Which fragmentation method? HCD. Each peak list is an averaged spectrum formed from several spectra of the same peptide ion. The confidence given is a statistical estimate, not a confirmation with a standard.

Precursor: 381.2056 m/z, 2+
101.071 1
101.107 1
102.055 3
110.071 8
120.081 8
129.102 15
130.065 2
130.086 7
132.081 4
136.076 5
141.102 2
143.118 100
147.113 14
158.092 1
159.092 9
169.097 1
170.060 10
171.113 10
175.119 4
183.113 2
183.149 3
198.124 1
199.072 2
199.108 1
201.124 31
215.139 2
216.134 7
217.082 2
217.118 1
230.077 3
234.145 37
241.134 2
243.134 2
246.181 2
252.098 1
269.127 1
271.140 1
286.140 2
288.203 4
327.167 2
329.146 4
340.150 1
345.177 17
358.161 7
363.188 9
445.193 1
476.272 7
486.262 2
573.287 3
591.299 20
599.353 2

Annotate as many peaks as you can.
y1 147.113
y2 234.145
y3 363.188
y4 476.272
y5 591.299
b2 171.113
b3 286.140
y1-H2O 129.102
y1-NH3 130.086
y2-H2O 216.134
y2-NH3 217.118
y3-H2O 345.177
y5-H2O 573.287
a2 143.118
internal-ES-H2O 199.072
internal-LE-CO 215.139
internal-ES 217.082
internal-LE 243.134
internal-DLE-H2O 340.150
internal-DLE 358.161
internal-DLES 445.193
imm. K 101.107
imm. E 102.055

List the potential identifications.
GIDLESK (99%)

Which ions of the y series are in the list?
y1, y2, y3, y4 and y5.

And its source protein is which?
Cation efflux system protein CusF (cusF, P77214), residues 46 to 52.